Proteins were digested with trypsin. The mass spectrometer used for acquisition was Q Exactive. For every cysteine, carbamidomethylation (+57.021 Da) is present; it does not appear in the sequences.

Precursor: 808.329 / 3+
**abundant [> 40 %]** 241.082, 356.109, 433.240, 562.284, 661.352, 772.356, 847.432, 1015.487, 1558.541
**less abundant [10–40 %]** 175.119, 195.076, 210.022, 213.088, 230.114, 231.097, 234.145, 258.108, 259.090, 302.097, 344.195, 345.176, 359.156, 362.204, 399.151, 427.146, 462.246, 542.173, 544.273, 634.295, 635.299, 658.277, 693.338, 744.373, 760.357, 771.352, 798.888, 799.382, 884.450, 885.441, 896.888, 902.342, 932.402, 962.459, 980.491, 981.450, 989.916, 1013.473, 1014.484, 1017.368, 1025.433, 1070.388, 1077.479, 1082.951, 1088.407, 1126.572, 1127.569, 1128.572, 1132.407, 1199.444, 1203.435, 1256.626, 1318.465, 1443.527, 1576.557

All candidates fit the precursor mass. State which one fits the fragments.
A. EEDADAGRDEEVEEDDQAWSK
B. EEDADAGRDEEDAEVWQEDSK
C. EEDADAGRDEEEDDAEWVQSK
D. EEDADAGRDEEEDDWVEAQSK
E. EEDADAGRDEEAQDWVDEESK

Option D, EEDADAGRDEEEDDWVEAQSK. b and y ion matches: 8 for A, 8 for B, 13 for C, 16 for D and 8 for E.

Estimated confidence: 99%
Peak annotations: 562.284 y5 | 661.352 y6 | 356.109 b3-H2O | 433.240 y4 | 1558.541 b14-H2O | 241.082 b2-H2O | 847.432 y7 | 932.402 y16 2+ | 989.916 y17 2+ | 1082.951 y19 2+ | 234.145 y2 | 231.097 a2 | 962.459 y8 | 1199.444 b11-H2O | 542.173 b5-H2O | 896.888 y15 2+ | 1077.479 y9 | 544.273 y5-H2O | 1025.433 y18 2+ | 427.146 b4-H2O | 345.176 y3-NH3 | 362.204 y3 | 1576.557 b14 | 259.090 b2 | 302.097 DAD internal | 1088.407 b10 | 1443.527 b13-H2O | 344.195 y3-H2O | 258.108 ADA internal